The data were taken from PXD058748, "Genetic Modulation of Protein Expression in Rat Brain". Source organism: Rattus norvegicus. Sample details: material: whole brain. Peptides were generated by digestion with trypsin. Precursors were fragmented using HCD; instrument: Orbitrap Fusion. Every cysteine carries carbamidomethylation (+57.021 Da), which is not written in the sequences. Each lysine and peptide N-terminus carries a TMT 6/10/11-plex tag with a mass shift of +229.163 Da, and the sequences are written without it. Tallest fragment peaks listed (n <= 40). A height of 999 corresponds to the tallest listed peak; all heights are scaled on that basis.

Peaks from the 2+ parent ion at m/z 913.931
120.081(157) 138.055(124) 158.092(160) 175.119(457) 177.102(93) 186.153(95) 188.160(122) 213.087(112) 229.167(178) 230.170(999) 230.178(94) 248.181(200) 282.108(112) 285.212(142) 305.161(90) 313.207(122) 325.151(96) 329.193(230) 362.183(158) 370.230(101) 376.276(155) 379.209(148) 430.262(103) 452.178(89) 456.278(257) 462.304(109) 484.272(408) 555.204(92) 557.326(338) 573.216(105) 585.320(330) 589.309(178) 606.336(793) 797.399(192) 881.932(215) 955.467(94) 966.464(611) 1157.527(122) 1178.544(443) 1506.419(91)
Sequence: M[Oxidation]GNTPDSASDNLGFR (very likely, 90%)
Share of listed intensity explained: 66%
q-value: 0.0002
Source protein: Inactive C-alpha-formylglycine-generating enzyme 2 (Sumf2, A6J0P7)
Neutral mass: 1825.847 Da
Peak assignments: 120.081 = immonium F | 158.092 = y1-NH3 | 175.119 = y1 | 230.170 = whole tag | 305.161 = y2-NH3 | 362.183 = y3-NH3 | 370.230 = b2-CH4SO | 379.209 = y3 | 484.272 = b3-CH4SO | 573.216 = PDSASD internal | 585.320 = b4-CH4SO | 589.309 = y5-NH3 | 606.336 = y5 | 797.399 = b6-CH4SO | 881.932 = precursor-CH4SO(2+) | 955.467 = b8-CH4SO | 966.464 = y9 | 1157.527 = b10-CH4SO | 1178.544 = y11